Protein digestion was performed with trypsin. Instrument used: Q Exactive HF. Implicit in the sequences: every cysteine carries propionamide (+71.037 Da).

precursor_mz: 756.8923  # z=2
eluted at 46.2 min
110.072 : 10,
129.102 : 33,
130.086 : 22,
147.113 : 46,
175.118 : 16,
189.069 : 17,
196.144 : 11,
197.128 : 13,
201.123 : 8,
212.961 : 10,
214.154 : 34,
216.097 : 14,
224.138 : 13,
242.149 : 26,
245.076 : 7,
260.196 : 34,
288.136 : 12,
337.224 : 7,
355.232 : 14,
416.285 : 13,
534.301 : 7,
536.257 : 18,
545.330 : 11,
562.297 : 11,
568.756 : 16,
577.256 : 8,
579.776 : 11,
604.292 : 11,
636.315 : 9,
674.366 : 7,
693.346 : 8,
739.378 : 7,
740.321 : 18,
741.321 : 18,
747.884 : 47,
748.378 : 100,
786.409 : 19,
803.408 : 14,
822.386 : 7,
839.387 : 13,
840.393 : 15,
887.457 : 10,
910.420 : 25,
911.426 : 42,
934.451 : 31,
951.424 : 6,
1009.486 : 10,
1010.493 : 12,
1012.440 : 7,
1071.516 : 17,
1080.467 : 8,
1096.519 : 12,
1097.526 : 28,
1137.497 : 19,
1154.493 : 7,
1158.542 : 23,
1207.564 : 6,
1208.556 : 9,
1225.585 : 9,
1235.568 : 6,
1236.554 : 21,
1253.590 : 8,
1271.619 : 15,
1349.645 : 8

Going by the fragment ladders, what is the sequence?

Precursor at m/z 756.8923 and 2+, hence neutral mass 1511.770 Da.

Take water plus a proton (19.018) as the start and read the y series from the C-terminus:
y1 147.113: +128.095 = K
y2 260.196: +113.083 = L/I
y 416.285: +156.089 = a gap that fits R, or G + V (order open)
y 545.330: +129.045 = E
y 674.366: +129.036 = E
y 803.408: +129.042 = E
y 934.451: +131.043 = M
y 1071.516: +137.065 = H
y 1158.542: +87.026 = S
y 1271.619: +113.077 = L/I
Last y ion to whole peptide (MH+): 241.16 = a gap that fits L/I + Q (order open)

With a proton (1.007) as the starting point, the b ladder from the N-terminus reads:
b2 242.149: +241.142 = a gap that fits L/I + Q (order open)
b3 355.232: +113.083 = L/I
b 1154.493: +799.261 = a gap that this step does not resolve
Subtracting water and the last b ion from MH+: 340.27 = a gap that this step does not resolve

Across the two ladders, b 1154.493 to the complement of y 416.285: 56.99 = G
Across the two ladders, b 1154.493 to the complement of y 260.196: 99.10 = V

Sequence with mass gaps: [gap 241.142]LSHMEEEGVLK. Read L as L or I.

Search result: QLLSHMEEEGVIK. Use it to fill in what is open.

241.142 = QL (calculated 241.143)
The whole peptide comes to 1511.765 Da, against 1511.770 measured.

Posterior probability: 99%
Fragment ions: 110.072 is imm H | 129.102 is y1-H2O | 130.086 is y1-NH3 | 147.113 is y1 | 201.123 is int(LS) | 214.154 is a2 | 224.138 is b2-H2O | 242.149 is b2 | 260.196 is y2 | 337.224 is b3-H2O | 355.232 is b3 | 416.285 is y4 | 536.257 is y9++ | 545.330 is y5 | 562.297 is b5-NH3 | 568.756 is b10-H2O++ | 579.776 is y10++ | 636.315 is y11++ | 674.366 is y6 | 693.346 is b6-NH3 | 747.884 is parent-H2O++ | 748.378 is parent-NH3++ | 803.408 is y7 | 822.386 is b7-NH3 | 934.451 is y8 | 951.424 is b8-NH3 | 1071.516 is y9 | 1080.467 is b9-NH3 | 1137.497 is b10-NH3 | 1154.493 is b10 | 1158.542 is y10 | 1225.585 is a11 | 1235.568 is b11-H2O | 1236.554 is b11-NH3 | 1253.590 is b11 | 1271.619 is y11 | 1349.645 is b12-NH3
Probable second peptide in the scan: MGVQSVAVYSEADR (2+), giving 175.118 is y1 | 189.069 is b2 | 288.136 is b3 | 577.256 is y5 | 740.321 is y6 | 839.387 is y7 | 910.420 is y8 | 1009.486 is y9 | 1096.519 is y10